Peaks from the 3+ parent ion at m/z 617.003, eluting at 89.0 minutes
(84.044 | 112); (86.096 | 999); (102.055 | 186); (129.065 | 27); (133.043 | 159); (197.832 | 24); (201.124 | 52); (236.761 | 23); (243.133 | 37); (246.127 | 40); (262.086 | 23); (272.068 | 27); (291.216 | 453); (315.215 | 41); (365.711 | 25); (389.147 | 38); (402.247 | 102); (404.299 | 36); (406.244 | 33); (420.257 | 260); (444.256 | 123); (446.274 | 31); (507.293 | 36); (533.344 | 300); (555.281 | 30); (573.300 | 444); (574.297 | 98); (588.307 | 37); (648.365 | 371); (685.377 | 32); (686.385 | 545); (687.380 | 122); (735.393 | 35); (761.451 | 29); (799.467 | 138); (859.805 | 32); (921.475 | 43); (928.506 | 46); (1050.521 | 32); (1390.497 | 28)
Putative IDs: {"[iTRAQ4plex]-AVEELLEC[Carbamidomethyl]LDLEK[iTRAQ4plex]": 0.99}
Modifications: an iTRAQ 4-plex tag on the N-terminus, carbamidomethylation on C8 and an iTRAQ 4-plex tag on K13
Formula: C75[13C]6H137N17[15N]2O27S
Monoisotopic mass: 1847.9794 Da
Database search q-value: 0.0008
Neutral mass: 1847.987 Da
Labelled peaks:
(84.044 | 112) = Imm-E-H2O; (86.096 | 999) = Imm-L/I; (102.055 | 186) = Imm-E; (129.065 | 27) = none; (133.043 | 159) = Imm-C(cam); (197.832 | 24) = none; (201.124 | 52) = none; (236.761 | 23) = none; (243.133 | 37) = int(EL); (246.127 | 40) = none; (262.086 | 23) = none; (272.068 | 27) = none; (291.216 | 453) = y1; (315.215 | 41) = b2; (365.711 | 25) = none; (389.147 | 38) = int(C[Carbamidomethyl]LD); (402.247 | 102) = y2-H2O; (404.299 | 36) = none; (406.244 | 33) = none; (420.257 | 260) = y2; (444.256 | 123) = b3; (446.274 | 31) = none; (507.293 | 36) = none; (533.344 | 300) = y3; (555.281 | 30) = b4-H2O; (573.300 | 444) = b4; (574.297 | 98) = none; (588.307 | 37) = none; (648.365 | 371) = y4; (685.377 | 32) = none; (686.385 | 545) = b5; (687.380 | 122) = none; (735.393 | 35) = none; (761.451 | 29) = y5; (799.467 | 138) = b6; (859.805 | 32) = none; (921.475 | 43) = y6; (928.506 | 46) = b7; (1050.521 | 32) = y7; (1390.497 | 28) = none

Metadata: The sample: organism: Helicobacter pylori. For digestion, trypsin was used.